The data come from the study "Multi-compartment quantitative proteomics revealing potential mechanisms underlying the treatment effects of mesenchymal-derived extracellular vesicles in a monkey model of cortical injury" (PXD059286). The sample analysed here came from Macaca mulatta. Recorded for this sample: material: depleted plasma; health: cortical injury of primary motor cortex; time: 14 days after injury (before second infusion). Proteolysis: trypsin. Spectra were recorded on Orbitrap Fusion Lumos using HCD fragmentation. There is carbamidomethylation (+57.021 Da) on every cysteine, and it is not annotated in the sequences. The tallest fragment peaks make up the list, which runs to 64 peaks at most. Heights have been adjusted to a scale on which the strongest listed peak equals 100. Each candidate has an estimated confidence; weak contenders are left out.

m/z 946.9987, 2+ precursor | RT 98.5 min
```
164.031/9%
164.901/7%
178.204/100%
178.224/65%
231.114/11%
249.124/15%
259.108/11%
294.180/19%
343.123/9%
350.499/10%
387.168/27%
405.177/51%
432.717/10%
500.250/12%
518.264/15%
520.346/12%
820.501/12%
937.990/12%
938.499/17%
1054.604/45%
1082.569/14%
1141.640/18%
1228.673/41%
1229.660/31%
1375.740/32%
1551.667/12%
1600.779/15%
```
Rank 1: EFQLFSSPHGKDLLFK (almost certain, 99%)
Calculated mass: 1891.9832 Da
Precursor mass error: -0.2 ppm
Observed mass: 1891.983 Da
Order not fixed by the main ion series: E1-Q3, P8-H9, G10-D12, F15-K16
Fragment ions: 249.124 [a2], 259.108 [b2-H2O], 294.180 [y2], 387.168 [b3-H2O], 405.177 [b3], 500.250 [b4-H2O], 518.264 [b4], 520.346 [y4], 820.501 [y7], 937.990 [parent-H2O++], 938.499 [parent-NH3++], 1054.604 [y9], 1141.640 [y10], 1228.673 [y11], 1375.740 [y12]